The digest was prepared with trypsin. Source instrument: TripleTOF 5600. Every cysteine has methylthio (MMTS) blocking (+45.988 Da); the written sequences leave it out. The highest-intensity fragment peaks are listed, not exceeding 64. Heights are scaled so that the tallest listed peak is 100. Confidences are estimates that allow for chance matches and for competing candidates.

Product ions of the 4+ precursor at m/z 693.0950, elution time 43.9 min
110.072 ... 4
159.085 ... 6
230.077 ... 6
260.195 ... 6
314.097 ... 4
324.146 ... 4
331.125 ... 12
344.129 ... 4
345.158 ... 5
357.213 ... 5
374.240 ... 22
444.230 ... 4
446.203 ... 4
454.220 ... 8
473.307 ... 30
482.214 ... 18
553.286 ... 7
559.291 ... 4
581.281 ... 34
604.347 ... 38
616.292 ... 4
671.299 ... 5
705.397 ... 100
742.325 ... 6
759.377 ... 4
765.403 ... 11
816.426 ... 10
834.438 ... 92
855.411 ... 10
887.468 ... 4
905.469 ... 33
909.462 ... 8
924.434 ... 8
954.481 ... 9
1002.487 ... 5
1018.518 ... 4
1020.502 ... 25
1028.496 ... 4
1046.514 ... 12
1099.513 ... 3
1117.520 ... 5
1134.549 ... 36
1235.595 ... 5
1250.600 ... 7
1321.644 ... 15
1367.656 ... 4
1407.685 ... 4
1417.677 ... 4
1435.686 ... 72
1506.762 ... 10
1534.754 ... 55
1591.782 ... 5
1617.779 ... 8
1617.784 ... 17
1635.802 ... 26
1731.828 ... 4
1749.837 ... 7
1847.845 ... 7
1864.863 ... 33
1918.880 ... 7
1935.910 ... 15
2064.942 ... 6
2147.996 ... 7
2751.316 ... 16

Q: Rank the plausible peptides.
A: GTWHVIAGSHFGANVTNDAETMVNLK
Confidence: high

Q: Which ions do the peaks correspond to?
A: 260.20 = y2; 374.24 = y3; 473.31 = y4; 604.35 = y5; 705.40 = y6; 834.44 = y7; 905.47 = y8; 1020.50 = y9; 1134.55 = y10; 1235.60 = y11; 345.16 = b3; 482.21 = b4; 581.28 = b5; 765.40 = b7; 909.46 = b9; 1046.51 = b10; 1250.60 = b12; 1321.64 = b13; 1435.69 = b14; 1534.75 = b15; 1635.80 = b16; 1749.84 = b17; 1864.86 = b18; 1935.91 = b19; 2064.94 = b20; 357.21 = y3-NH3; 816.43 = y7-H2O; 887.47 = y8-H2O; 444.23 = y8-H2O²⁺; 1002.49 = y9-H2O; 1117.52 = y10-NH3; 1028.50 = b10-H2O; 1417.68 = b14-H2O; 1617.78 = b16-H2O; 1731.83 = b17-H2O; 1847.85 = b18-NH3; 924.43 = b18-NH3²⁺; 1918.88 = b19-NH3; 2148.00 = b21-H2O; 454.22 = a4; 553.29 = a5; 1018.52 = a10; 1407.69 = a14; 1506.76 = a15; 230.08 = int ND; 324.15 = int WH; 331.13 = int TND; 446.20 = int TMVN; 110.07 = imm. H

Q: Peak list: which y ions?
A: y2, y3, y4, y5, y6, y7, y8, y9, y10 and y11.

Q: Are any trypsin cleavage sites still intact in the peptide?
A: None present.

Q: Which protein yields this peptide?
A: Dynein light chain (Tb10.70.0090, Q38AT9), residues 75 to 100.

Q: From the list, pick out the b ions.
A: b3, b4, b5, b7, b9, b10, b12, b13, b14, b15, b16, b17, b18, b19 and b20.